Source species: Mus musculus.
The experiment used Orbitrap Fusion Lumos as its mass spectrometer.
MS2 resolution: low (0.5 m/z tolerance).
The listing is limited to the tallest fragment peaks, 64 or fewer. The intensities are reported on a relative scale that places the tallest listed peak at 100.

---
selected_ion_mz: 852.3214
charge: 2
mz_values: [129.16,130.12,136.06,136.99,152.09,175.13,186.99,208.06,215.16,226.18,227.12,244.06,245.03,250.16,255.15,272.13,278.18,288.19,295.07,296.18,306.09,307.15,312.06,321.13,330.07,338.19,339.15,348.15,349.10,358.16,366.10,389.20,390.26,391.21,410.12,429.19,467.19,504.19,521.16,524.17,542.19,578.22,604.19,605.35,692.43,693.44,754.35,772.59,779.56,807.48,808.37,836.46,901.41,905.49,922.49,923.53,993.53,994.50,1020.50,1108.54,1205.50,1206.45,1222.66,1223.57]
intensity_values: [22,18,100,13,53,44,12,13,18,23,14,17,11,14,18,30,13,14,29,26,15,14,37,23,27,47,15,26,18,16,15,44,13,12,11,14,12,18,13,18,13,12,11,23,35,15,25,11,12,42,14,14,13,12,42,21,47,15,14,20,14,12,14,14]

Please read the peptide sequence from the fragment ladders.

Taking the precursor at m/z 852.3214 with its charge of 2+, we get a neutral mass of 1702.628 Da.

Here is the y series, read from the C-terminus and starting from water plus a proton (19.018):
y1 175.13: +156.11 = R
y2 288.19: +113.06 = L/I
y3 389.20: +101.01 = T
y4 504.19: +114.99 = D
y5 605.35: +101.16 = T
y6 692.43: +87.08 = S
y7 807.48: +115.05 = D
y8 922.49: +115.01 = D
y9 993.53: +71.04 = A
y10 1108.54: +115.01 = D
y11 1222.66: +114.12 = N
How far from the last y ion to MH+? 480.98 = a gap (residues unknown)

Sequence with mass gaps: [gap 480.98]NDADDSTDTLR. Leu and Ile weigh the same, so both are written L.

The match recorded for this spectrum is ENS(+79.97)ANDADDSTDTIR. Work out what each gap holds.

480.98: ENS(+79.97)A, 481.121 by calculation
The peptide's calculated mass is 1702.632 Da.

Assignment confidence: near certain
Ion assignments:
175.13: y1
288.19: y2
389.20: y3
504.19: y4
605.35: y5
692.43: y6
807.48: y7
922.49: y8
993.53: y9
1108.54: y10
1222.66: y11
244.06: b2
905.49: y8-NH3
1205.50: y11-NH3
226.18: b2-H2O
578.22: b5-H2O
390.26: y3 isotope
693.44: y6 isotope
808.37: y7 isotope
923.53: y8 isotope
994.50: y9 isotope
1206.45: y11-NH3 isotope